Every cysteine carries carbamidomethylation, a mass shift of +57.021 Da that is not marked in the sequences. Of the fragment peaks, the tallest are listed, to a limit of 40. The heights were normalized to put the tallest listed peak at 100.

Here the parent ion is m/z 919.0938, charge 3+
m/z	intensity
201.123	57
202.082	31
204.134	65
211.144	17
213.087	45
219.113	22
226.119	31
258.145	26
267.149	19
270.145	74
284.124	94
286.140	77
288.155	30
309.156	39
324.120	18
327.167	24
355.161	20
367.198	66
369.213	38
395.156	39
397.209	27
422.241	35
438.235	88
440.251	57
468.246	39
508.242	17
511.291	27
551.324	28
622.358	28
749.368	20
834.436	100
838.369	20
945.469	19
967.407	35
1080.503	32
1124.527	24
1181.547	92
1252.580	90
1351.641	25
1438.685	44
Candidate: GEVVSNHDELM[+15.9949]SNFFAQPDALAYGK (90%)
Mass error: +0.0 ppm
Matched intensity: 44%
Bonds covered: 10 of 24
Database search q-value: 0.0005
Observed mass: 2754.260 Da
Peak identities: y(2) at 204.134, y(3) at 367.198, y(4) at 438.235, y(5) at 551.324, y(6) at 622.358, y(8) at 834.436, b(3) at 286.140, b(8) at 838.369, b(9) at 967.407, b(10) at 1080.503, y(9)-NH3 at 945.469, a(3) at 258.145, int. PDA at 284.124, int. PDAL at 397.209, int. PDALA at 468.246
Probable second peptide in the scan: SISISVAGGGGGFGAAGGFGGR (2+), giving b(2) at 201.123, b(3) at 288.155, y(9) at 749.368, y(14) at 1124.527, y(15) at 1181.547, y(16) at 1252.580, y(18) at 1438.685

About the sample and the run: Proteolytic enzyme: trypsin. Precursor fragmentation: HCD.